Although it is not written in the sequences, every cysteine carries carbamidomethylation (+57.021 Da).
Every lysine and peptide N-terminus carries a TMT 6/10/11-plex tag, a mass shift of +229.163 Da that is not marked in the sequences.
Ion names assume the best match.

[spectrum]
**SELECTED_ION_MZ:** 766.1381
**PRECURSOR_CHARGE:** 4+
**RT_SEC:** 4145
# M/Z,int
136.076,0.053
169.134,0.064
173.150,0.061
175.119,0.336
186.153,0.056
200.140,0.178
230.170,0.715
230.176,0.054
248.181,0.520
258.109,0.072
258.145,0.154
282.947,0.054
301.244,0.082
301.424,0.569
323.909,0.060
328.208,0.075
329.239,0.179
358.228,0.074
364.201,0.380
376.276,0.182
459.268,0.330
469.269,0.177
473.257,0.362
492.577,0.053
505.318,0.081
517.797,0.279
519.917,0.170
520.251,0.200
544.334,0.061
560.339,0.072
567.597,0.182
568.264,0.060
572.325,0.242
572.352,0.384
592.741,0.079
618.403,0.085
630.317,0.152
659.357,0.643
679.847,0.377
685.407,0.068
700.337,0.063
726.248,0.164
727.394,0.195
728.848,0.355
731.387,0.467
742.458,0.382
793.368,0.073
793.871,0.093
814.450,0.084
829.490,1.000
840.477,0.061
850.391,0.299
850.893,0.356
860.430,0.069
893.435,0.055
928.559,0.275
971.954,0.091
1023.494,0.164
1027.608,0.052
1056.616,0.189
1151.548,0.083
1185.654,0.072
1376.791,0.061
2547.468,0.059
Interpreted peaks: 175.12 is y1; 230.17 is whole tag; 258.15 is internal-SGI; 301.24 is a1; 329.24 is b1; 459.27 is y4; 544.33 is b3; 572.35 is y5; 659.36 is b4; 742.46 is y7; 829.49 is y8; 928.56 is y9; 1056.62 is y10; 1185.65 is y11
ID: VTNDARENEM(ox)DENLEQVSGIIGNLR
Match confidence: highly likely
Modified residues: oxidation on M10
Molecular formula: C122[13C]4H210N37[15N]O48S
Precursor error: +8.1 ppm
Intensity explained: 38%
Cleavages seen: 11 of 24
Neutral mass: 3060.523 Da
Looks chimeric with: ERPDLPPIQYEPVLCSR/3 at m/z 766.74, with 727.39 is b4; 731.39 is y6; 840.48 is b5; 860.43 is y7; 1023.49 is y8; 1151.55 is y9

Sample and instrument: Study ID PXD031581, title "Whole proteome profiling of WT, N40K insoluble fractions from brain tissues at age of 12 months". Source species: Mus musculus. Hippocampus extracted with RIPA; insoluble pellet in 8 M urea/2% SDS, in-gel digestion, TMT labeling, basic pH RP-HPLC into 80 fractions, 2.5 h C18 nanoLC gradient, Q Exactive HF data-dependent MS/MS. The digestion used trypsin. The peptide ions were fragmented by HCD; the mass spectrometer was Q Exactive HF.